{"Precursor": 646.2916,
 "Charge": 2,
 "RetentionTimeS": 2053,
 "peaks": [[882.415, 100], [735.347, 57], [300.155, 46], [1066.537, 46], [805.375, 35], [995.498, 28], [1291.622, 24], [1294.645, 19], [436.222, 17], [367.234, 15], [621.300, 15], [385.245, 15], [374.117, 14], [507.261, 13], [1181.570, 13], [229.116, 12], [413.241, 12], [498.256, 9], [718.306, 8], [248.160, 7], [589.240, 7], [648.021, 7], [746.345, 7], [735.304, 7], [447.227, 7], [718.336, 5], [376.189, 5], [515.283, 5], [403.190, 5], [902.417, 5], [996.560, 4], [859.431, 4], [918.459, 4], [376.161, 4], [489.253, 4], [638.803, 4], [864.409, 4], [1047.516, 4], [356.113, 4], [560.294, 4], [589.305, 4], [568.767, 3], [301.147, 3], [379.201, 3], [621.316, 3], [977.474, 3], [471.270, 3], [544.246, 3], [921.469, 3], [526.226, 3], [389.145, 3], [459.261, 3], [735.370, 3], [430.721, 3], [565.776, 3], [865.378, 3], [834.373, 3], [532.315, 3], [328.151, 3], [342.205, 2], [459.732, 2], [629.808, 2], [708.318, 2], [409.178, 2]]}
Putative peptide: DEEIPADLM(ox)DK [90%]
Modified residues: oxidation on M9
Chemical formula: C53H86N12O23S
Theoretical neutral mass: 1290.5649 Da
Organism: Caulobacter vibrioides
Precursor neutral mass: 1290.569 Da
Stretches of unproven order: D1-E2, A6-L8, M9-K11
Identified fragments:
- 409.178: y3
- 708.318: y6
- 805.375: y7
- 403.190: y7++
- 918.459: y8
- 459.732: y8++
- 1047.516: y9
- 374.117: b3
- 356.113: b3-H2O
- 865.378: b8-H2O

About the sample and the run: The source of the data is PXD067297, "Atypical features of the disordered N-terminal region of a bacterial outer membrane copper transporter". Origin (species): Caulobacter vibrioides NA1000. The sample: strain: NA1000; medium: PYE. Enzymatic digestion was performed using trypsin. Tandem mass spectra were obtained on timsTOF Pro.